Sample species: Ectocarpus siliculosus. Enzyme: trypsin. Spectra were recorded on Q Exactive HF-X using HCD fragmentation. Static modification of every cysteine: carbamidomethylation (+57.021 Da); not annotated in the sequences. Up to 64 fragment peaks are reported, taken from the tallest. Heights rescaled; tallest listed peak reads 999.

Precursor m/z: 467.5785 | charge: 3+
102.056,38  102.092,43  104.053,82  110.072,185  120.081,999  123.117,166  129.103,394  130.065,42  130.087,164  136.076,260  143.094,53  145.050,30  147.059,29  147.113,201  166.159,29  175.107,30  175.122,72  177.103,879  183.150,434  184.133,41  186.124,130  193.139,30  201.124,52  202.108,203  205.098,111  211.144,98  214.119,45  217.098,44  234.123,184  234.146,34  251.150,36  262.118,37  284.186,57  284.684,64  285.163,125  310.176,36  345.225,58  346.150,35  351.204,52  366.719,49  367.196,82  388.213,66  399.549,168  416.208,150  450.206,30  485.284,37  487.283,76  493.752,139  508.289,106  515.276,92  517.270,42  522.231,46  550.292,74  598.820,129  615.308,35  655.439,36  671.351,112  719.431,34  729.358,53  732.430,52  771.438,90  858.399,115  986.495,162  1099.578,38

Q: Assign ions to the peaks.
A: 147.113 -> y1 +K, 310.176 -> y2 +Y, 367.196 -> y3 +G, 615.308 -> y5 +FT, 729.358 -> y6 +N, 858.399 -> y7 +E, 986.495 -> y8 +K, 493.752 -> y8++, 1099.578 -> y9 +I, 550.292 -> y9++, 598.820 -> y10++ +P, 399.549 -> y10+++, 205.098 -> b2 +GF, 129.103 -> y1-H2O, 130.087 -> y1-NH3, 177.103 -> a2, 183.150 -> int PI-CO, 211.144 -> int PI, 234.123 -> int NF-CO, 262.118 -> int NF, 102.056 -> immonium E, 120.081 -> immonium F, 136.076 -> immonium Y

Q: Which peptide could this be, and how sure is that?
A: GFPIKENFTGYK
Posterior probability: 99%
Alternatives: -